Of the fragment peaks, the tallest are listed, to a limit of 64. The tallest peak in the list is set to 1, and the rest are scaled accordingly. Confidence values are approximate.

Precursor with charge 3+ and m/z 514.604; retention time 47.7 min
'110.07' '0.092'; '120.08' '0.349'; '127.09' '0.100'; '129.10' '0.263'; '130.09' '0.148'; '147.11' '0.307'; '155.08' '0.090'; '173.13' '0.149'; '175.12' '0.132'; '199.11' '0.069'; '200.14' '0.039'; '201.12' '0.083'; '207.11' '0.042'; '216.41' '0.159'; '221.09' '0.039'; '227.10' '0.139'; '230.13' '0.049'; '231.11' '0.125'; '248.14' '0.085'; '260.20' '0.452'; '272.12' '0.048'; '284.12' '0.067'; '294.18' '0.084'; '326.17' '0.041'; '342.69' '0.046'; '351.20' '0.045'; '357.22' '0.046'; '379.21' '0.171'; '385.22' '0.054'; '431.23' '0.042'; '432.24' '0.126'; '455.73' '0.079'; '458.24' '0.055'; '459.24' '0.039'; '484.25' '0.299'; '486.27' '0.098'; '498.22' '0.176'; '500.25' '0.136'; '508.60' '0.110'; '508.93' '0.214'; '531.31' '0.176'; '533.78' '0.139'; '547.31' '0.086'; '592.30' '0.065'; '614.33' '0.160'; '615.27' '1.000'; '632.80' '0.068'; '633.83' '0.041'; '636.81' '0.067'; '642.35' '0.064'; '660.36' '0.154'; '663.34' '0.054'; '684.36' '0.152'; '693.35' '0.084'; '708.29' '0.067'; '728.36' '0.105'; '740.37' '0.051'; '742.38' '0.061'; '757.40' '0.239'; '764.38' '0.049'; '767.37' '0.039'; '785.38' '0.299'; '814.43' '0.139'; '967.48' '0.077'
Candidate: QFSLVGPEHGTEIK, 99%
Modifications: none | Chemical formula: C69H108N18O22 | Intensity explained: 40% | Cleavages seen: 8 of 13 | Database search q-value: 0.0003 | Neutral mass: 1540.790 Da | Residues the ladder does not order: Q1-F2, S3-L4, P7-E8, G10-E12
Labelled peaks: 147.11 = y1; 260.20 = y2; 547.31 = y5; 684.36 = y6; 342.69 = y6^2; 455.73 = y8^2; 967.48 = y9; 484.25 = y9^2; 533.78 = y10^2; 633.83 = y12^2; 129.10 = y1-18; 130.09 = y1-17; 458.24 = b4-18; 614.33 = b6-18; 632.80 = b12-18^2; 248.14 = a2; 508.60 = precursor-18^3; 508.93 = precursor-17^3; 284.12 = GPE internal; 357.22 = SLVG internal; 110.07 = H immonium; 120.08 = F immonium

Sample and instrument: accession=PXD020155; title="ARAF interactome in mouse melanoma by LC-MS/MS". Source species: Mus musculus. Conditions of this sample: strain: NRAS-mutated mouse melanoma cells; material: cultured melanoma cells; medium: HAM F-12 with 10% fetal bovine serum; extract: anti-ARAF immunoprecipitation, on-bead tryptic digest. The enzyme used for digestion was trypsin. Spectra were recorded on Q Exactive HF-X using HCD fragmentation.